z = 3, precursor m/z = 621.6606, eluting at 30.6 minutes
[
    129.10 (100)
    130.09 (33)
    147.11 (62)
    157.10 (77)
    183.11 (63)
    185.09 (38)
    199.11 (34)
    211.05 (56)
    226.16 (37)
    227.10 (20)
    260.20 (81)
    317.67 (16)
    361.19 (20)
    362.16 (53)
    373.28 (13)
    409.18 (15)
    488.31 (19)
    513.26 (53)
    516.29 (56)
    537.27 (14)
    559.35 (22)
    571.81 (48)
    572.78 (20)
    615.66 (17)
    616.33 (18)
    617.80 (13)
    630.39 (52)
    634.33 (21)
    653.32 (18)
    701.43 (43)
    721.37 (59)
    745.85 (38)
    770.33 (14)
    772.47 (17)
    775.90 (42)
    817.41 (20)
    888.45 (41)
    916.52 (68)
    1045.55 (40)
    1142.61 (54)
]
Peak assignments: {"y1 +K": 147.11, "y2 +L": 260.20, "y3 +I": 373.28, "y4 +D": 488.31, "y5 +A": 559.35, "y6 +A": 630.39, "y7 +A": 701.43, "y8 +A": 772.47, "y10 +GS": 916.52, "y11 +E": 1045.55, "y12 +P": 1142.61, "y12++": 571.81, "y16++": 775.90, "b2 +SP": 185.09, "b3++ +K": 157.10, "b6 +PSH": 634.33, "b6++": 317.67, "b7 +S": 721.37, "b7++": 361.19, "b16++": 745.85, "y1-H2O": 129.10, "y1-NH3": 130.09, "b6-H2O": 616.33, "b12-H2O++": 572.78, "precursor-H2O+++": 615.66, "internal PE-CO": 199.11, "internal PK": 226.16, "internal PE": 227.10}
Peptide: SPKPSHSPEGSAAAADILK
Match probability: 0.99
Modifications: none | Monoisotopic mass: 1861.9534 Da | Share of listed intensity explained: 73% | Cleavages seen: 14 of 18 | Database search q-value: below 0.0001 | Taxon: Brucella abortus | Measured neutral mass: 1861.960 Da | Order not fixed by the main ion series: S1-P2, P4-H6, G10-S11

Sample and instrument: The biological source of the sample is Brucella abortus. Conditions of this sample: strain: 104-M; material: cells. Protease used: trypsin. Instrument used: Q Exactive.